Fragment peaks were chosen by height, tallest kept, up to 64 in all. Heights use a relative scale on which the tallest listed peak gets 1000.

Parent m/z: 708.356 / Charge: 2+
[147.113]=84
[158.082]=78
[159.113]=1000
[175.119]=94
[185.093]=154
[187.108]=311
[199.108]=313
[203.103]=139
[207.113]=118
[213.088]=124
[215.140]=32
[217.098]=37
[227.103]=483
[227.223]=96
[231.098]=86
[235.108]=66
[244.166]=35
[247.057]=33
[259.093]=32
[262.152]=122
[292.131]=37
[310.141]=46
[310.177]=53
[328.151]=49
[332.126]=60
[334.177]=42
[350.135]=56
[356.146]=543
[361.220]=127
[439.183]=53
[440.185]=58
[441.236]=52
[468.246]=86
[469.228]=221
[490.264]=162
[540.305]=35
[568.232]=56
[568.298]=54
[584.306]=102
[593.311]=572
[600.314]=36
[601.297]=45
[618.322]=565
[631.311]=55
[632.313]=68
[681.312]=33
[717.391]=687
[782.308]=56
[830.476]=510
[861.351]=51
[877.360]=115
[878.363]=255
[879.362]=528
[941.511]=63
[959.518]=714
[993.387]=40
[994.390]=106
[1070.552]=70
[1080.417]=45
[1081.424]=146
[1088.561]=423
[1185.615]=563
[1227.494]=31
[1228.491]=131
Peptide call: ETPEELVQEVSR (confidence 99%)
Modified residues: none
Formula: C59H98N16O24
Share of listed intensity explained: 75%
Backbone bonds with an ion: 10 of 11
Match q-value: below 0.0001
Neutral mass: 1414.697 Da
Fragment assignments:
[147.113]=84 (unknown)
[158.082]=78 (unknown)
[159.113]=1000 (int(VS-CO))
[175.119]=94 (y1+)
[185.093]=154 (unknown)
[187.108]=311 (int(VS))
[199.108]=313 (int(TP))
[203.103]=139 (a2+)
[207.113]=118 (unknown)
[213.088]=124 (b2-H2O+)
[215.140]=32 (unknown)
[217.098]=37 (unknown)
[227.103]=483 (int(PE))
[227.223]=96 (unknown)
[231.098]=86 (b2+)
[235.108]=66 (unknown)
[244.166]=35 (unknown)
[247.057]=33 (unknown)
[259.093]=32 (int(EE))
[262.152]=122 (y2+)
[292.131]=37 (unknown)
[310.141]=46 (b3-H2O+)
[310.177]=53 (unknown)
[328.151]=49 (b3+)
[332.126]=60 (unknown)
[334.177]=42 (unknown)
[350.135]=56 (unknown)
[356.146]=543 (int(PEE))
[361.220]=127 (y3+)
[439.183]=53 (b4-H2O+)
[440.185]=58 (unknown)
[441.236]=52 (unknown)
[468.246]=86 (unknown)
[469.228]=221 (int(PEEL))
[490.264]=162 (y4+)
[540.305]=35 (unknown)
[568.232]=56 (b5-H2O+)
[568.298]=54 (int(PEELV))
[584.306]=102 (y10-H2O++)
[593.311]=572 (y10++)
[600.314]=36 (y5-H2O+)
[601.297]=45 (y5-NH3+)
[618.322]=565 (y5+)
[631.311]=55 (unknown)
[632.313]=68 (unknown)
[681.312]=33 (b6-H2O+)
[717.391]=687 (y6+)
[782.308]=56 (unknown)
[830.476]=510 (y7+)
[861.351]=51 (unknown)
[877.360]=115 (unknown)
[878.363]=255 (unknown)
[879.362]=528 (unknown)
[941.511]=63 (y8-H2O+)
[959.518]=714 (y8+)
[993.387]=40 (unknown)
[994.390]=106 (unknown)
[1070.552]=70 (y9-H2O+)
[1080.417]=45 (unknown)
[1081.424]=146 (unknown)
[1088.561]=423 (y9+)
[1185.615]=563 (y10+)
[1227.494]=31 (unknown)
[1228.491]=131 (unknown)

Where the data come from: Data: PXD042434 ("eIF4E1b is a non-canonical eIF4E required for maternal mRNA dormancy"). Derived from Danio rerio. Proteolysis: trypsin. The data were collected using HCD fragmentation.